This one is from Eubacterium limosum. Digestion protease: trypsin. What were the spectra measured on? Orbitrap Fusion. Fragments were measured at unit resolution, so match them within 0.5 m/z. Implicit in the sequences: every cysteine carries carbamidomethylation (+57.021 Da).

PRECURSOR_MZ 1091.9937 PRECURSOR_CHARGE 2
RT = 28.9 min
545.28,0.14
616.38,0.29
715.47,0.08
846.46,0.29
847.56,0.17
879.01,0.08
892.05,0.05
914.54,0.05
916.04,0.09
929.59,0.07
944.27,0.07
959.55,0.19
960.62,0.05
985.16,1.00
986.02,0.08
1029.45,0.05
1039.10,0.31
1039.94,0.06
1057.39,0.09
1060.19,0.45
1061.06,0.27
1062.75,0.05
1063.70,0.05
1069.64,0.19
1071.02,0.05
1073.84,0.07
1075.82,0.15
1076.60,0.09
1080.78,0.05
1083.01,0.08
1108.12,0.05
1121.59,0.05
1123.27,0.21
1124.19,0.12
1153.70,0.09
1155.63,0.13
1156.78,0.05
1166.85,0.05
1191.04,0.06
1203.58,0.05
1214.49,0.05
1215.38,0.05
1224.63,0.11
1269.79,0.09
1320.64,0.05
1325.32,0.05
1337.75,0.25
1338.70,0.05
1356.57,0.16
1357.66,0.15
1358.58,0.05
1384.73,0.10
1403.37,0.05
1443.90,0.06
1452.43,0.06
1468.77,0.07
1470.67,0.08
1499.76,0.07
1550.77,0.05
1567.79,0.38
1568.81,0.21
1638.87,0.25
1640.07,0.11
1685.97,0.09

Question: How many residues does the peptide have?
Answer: It has 21 residues.

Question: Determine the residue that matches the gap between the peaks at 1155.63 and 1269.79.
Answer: The residue matching the gap of 114.16 is asparagine (N), residue mass 114.04.

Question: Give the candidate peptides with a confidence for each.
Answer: VDPDAGEDDNPVIMVAPDGEK 0.99

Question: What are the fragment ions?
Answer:
- y5, 545.28
- y6 +A, 616.38
- y7 +V, 715.47
- y8 +M, 846.46
- y9 +I, 959.55
- y11 +PV, 1155.63
- y12 +N, 1269.79
- y13 +D, 1384.73
- y14 +D, 1499.76
- y16 +GE, 1685.97
- y17^2+ +A, 879.01
- y19^2+ +PD, 985.16
- b9, 914.54
- b12 +NPV, 1224.63
- b13 +I, 1337.75
- b14 +M, 1468.77
- b15 +V, 1567.79
- b16 +A, 1638.87
- b13-NH3, 1320.64
- b15-NH3, 1550.77
- precursor-H2O^2+, 1083.01
- y8 isotope, 847.56
- y9 isotope, 960.62
- y11 isotope, 1156.78
- b13 isotope, 1338.70
- b15 isotope, 1568.81
- b16 isotope, 1640.07

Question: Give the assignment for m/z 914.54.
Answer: m/z 914.54 is assigned as b9, that is, the first 9 residues (VDPDAGEDD), charge 1+.

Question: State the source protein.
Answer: AAA family ATPase (PTZ04_11280, A0ABT5UPH9), residues 577 to 597; number of other genes with the same peptide: 2.